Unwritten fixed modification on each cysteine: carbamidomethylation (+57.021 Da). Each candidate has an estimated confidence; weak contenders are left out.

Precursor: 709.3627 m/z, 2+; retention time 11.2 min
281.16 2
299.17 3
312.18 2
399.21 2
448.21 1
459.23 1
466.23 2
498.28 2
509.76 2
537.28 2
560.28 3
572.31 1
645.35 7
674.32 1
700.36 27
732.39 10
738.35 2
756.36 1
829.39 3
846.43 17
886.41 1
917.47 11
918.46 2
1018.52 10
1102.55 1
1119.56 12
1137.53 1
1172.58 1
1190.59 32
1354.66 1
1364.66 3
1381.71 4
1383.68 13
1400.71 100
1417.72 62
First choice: QVATTANSFVSHR
Match confidence: 99%
Close rivals: n/a
PTMs: none; Precursor mass error: -0.1 ppm; Matched intensity: 61%; Backbone bonds with an ion: 10 of 12; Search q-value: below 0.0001; Neutral mass: 1416.711 Da; Residues whose order the peaks leave open: Q1-V2, H12-R13
Peak labels:
281.16 2 b3-H2O
299.17 3 b3
312.18 2 y2
399.21 2 y3
448.21 1 n/a
459.23 1 y8^2
466.23 2 n/a
498.28 2 y4
509.76 2 y9^2
537.28 2 n/a
560.28 3 y10^2
572.31 1 b6
645.35 7 y5
674.32 1 n/a
700.36 27 p-H2O^2
732.39 10 y6
738.35 2 n/a
756.36 1 b8-NH3
829.39 3 y7-NH3
846.43 17 y7
886.41 1 n/a
917.47 11 y8
918.46 2 n/a
1018.52 10 y9
1102.55 1 y10-NH3
1119.56 12 y10
1137.53 1 n/a
1172.58 1 y11-H2O
1190.59 32 y11
1354.66 1 n/a
1364.66 3 n/a
1381.71 4 n/a
1383.68 13 n/a
1400.71 100 n/a
1417.72 62 p

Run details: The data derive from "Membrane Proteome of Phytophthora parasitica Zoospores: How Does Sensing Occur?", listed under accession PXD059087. Species of origin: Phytophthora nicotianae. The peptides come from proteins digested with trypsin. Acquisition instrument: timsTOF Pro.